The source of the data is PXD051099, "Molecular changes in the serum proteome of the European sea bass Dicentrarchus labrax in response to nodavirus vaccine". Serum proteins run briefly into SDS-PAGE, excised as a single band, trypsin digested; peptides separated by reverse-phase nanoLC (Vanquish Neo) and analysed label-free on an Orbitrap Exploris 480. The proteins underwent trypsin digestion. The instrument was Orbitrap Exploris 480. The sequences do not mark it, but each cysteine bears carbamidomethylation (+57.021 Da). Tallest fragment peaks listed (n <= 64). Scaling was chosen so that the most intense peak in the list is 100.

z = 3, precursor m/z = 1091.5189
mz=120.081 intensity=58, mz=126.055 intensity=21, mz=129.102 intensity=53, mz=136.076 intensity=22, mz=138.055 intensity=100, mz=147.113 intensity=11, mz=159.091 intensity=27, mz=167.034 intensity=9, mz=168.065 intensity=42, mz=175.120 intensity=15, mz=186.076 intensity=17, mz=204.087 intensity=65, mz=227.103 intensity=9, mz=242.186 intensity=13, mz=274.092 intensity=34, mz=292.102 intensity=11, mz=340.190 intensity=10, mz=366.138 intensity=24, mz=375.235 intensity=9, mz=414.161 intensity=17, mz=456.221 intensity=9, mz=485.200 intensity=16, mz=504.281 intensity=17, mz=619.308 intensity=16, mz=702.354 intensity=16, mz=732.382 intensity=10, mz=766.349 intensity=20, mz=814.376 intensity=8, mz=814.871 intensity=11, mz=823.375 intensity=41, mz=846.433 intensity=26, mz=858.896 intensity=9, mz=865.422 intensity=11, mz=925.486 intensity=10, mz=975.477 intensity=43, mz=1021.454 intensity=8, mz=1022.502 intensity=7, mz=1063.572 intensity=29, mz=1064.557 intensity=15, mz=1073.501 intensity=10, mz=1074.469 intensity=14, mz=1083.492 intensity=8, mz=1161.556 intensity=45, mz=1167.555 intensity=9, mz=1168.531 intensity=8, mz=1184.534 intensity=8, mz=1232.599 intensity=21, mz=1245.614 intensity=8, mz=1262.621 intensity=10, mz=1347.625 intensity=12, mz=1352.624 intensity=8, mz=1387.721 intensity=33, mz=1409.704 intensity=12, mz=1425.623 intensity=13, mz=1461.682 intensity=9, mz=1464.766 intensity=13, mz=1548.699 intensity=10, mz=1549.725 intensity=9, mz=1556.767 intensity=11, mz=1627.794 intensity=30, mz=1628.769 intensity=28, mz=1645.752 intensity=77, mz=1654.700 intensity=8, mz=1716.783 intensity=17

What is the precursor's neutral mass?
Take the m/z, subtract 1.00728, multiply what remains by 3, and you get 3271.535 Da.

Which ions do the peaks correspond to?
175.120 is y1+, 375.235 is y3+, 504.281 is y4+, 619.308 is y5+, 732.382 is y6+, 846.433 is y7+, 975.477 is y8+, 1232.599 is y10+, 1347.625 is y11+, 1461.682 is y12+, 1548.699 is y13+, 1645.752 is y14+, 823.375 is y14++, 1716.783 is y15+, 858.896 is y15++, 242.186 is b2+, 1262.621 is b12+, 1409.704 is b13+, 1556.767 is b14+, 1627.794 is b15+, 1549.725 is b28++, 766.349 is y13-NH3++, 814.376 is y14-H2O++, 814.871 is y14-NH3++, 1245.614 is b12-NH3+, 227.103 is int(PE), 340.190 is int(PEI), 414.161 is int(PSND), 485.200 is int(PSNDA), 120.081 is Imm-F, 136.076 is Imm-Y, 159.091 is Imm-W

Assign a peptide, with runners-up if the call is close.
LKPEIEGSGSYTFFAPSNDAWENLDETVR
P(correct): 0.99
Alternatives: none